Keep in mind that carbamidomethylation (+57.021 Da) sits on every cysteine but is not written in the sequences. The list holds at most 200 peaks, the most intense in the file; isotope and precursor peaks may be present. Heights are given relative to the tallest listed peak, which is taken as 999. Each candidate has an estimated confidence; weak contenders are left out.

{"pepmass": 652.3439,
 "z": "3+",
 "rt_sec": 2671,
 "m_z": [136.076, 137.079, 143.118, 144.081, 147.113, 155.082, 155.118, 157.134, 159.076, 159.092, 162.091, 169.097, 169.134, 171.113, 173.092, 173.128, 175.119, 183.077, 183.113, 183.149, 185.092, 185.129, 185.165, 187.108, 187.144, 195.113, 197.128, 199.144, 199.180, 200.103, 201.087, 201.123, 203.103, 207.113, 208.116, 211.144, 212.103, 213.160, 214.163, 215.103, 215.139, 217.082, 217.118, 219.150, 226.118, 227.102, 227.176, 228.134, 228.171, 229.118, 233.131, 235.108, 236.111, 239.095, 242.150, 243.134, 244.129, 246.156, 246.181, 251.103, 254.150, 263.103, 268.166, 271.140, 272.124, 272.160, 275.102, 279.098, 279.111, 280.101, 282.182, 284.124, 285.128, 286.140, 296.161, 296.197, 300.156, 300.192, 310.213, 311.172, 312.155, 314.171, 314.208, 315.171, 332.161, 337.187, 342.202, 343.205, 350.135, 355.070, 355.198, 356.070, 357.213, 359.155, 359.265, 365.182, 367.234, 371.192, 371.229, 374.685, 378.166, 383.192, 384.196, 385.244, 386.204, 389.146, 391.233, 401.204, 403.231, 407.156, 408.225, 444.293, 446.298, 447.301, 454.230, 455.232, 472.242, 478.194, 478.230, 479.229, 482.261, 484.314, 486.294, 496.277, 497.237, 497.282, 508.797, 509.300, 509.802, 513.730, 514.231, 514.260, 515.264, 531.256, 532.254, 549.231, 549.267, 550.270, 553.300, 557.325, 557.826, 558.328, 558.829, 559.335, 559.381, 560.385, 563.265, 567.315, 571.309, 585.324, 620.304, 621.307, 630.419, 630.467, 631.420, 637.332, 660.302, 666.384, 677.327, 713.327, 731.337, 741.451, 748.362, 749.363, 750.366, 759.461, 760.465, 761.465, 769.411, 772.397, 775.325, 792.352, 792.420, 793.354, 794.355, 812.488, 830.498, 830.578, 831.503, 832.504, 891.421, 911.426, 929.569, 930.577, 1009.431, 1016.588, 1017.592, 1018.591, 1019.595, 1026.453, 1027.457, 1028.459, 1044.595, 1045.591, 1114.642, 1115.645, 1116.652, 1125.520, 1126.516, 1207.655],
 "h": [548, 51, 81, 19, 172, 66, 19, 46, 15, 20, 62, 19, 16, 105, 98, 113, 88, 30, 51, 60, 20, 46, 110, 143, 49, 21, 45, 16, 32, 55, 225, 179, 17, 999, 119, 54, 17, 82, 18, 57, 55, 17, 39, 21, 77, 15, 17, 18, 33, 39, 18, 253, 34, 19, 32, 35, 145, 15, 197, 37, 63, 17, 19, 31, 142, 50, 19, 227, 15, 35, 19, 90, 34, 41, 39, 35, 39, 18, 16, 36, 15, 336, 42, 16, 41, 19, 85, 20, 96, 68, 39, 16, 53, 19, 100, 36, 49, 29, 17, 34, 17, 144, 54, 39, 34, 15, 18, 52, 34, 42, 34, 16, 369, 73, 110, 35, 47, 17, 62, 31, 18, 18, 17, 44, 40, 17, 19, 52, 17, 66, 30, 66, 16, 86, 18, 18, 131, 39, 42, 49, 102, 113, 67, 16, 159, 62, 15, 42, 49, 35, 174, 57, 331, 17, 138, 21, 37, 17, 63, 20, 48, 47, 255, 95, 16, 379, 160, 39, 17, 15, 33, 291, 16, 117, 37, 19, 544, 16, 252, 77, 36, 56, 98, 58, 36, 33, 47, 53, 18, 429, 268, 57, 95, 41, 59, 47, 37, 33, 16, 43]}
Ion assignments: 147.113 [y1] | 246.181 [y2] | 359.265 [y3] | 446.298 [y4] | 559.381 [y5] | 630.419 [y6] | 759.461 [y7] | 830.498 [y8] | 929.569 [y9] | 1044.595 [y10] | 1207.655 [y11] | 235.108 [b2] | 350.135 [b3] | 478.230 [b4] | 549.267 [b5] | 620.304 [b6] | 748.362 [b7] | 374.685 [b7^2+] | 911.426 [b8] | 1026.453 [b9] | 513.730 [b9^2+] | 1125.520 [b10] | 563.265 [b10^2+] | 228.171 [y2-H2O] | 215.139 [y4-NH3^2+] | 741.451 [y7-H2O] | 371.229 [y7-H2O^2+] | 812.488 [y8-H2O] | 531.256 [b5-H2O] | 731.337 [b7-NH3] | 1009.431 [b9-NH3] | 207.113 [a2] | 143.118 [int(VA-CO)] | 157.134 [int(AI-CO)] | 171.113 [int(VA)] | 173.092 [int(AE-CO)] | 173.128 [int(IS-CO)] | 183.077 [int(AE-H2O)] | 183.113 [int(IS-H2O)] | 185.129 [int(AI)] | 185.165 [int(LV-CO)] | 187.108 [int(DV-CO)] | 200.103 [int(AQ)] | 201.087 [int(AE)] | 201.123 [int(IS)] | 213.160 [int(LV)] | 215.103 [int(DV)] | 244.129 [int(DK)] | 251.103 [int(YD-CO)] | 254.150 [int(AIS-H2O)] | 263.103 [int(FD)] | 271.140 [int(AAQ)] | 272.124 [int(AEA)] | 272.160 [int(AIS)] | 279.098 [int(YD)] | 282.182 [int(SLV-H2O)] | 286.140 [int(DVA)] | 296.161 [int(EAI-H2O)] | 296.197 [int(ISL-H2O)] | 300.156 [int(VAE)] | 300.192 [int(SLV)] | 314.171 [int(EAI)] | 314.208 [int(ISL)] | 371.192 [int(VAEA)] | 378.166 [int(YDV)] | 385.244 [int(AISL)] | 386.204 [int(DKAA)] | 401.204 [int(EAIS)] | 407.156 [int(QYD)] | 478.194 [int(AQYD)] | 136.076 [immonium Y] | 137.079 [immonium Y 13C] | 208.116 [a2 13C] | 214.163 [int(LV) 13C] | 236.111 [b2 13C] | 280.101 [int(YD) 13C] | 315.171 [int(EAI) 13C] | 447.301 [y4 13C] | 479.229 [b4 13C] | 514.231 [b9^2+ 13C] | 550.270 [b5 13C] | 560.385 [y5 13C] | 621.307 [b6 13C] | 631.420 [y6 13C] | 749.363 [b7 13C] | 750.366 [b7 13C2] | 760.465 [y7 13C] | 761.465 [y7 13C2] | 831.503 [y8 13C] | 832.504 [y8 13C2] | 930.577 [y9 13C] | 1027.457 [b9 13C] | 1028.459 [b9 13C2] | 1045.591 [y10 13C] | 1126.516 [b10 13C]
Candidate: SFDKAAQYDVAEAISLVK (99%)
Mods: none
Chemical formula: C88H139N21O29
Theoretical neutral mass: 1954.0048 Da
Mass error: +2.6 ppm
Bonds covered: 16 of 17
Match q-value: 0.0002
Protein match: Large ribosomal subunit protein uL1 (rplA, C7G6S5)
Position in protein: 13-30
Precursor neutral mass: 1954.010 Da
Order not fixed by the main ion series: S1-F2

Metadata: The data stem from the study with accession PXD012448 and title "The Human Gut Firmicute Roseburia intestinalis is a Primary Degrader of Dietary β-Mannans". The biological material was derived from Roseburia intestinalis L1-82. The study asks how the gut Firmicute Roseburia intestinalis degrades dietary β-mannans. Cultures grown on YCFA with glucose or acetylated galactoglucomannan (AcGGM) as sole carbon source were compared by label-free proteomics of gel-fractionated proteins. Sample conditions: strain: L1-82; genome: PRJNA30005; medium: YCFA with 0.5% acetylated galactoglucomannan; time: mid-exponential phase. The protein sample was treated with trypsin for digestion. Spectra were acquired by HCD fragmentation; the instrument was Q Exactive.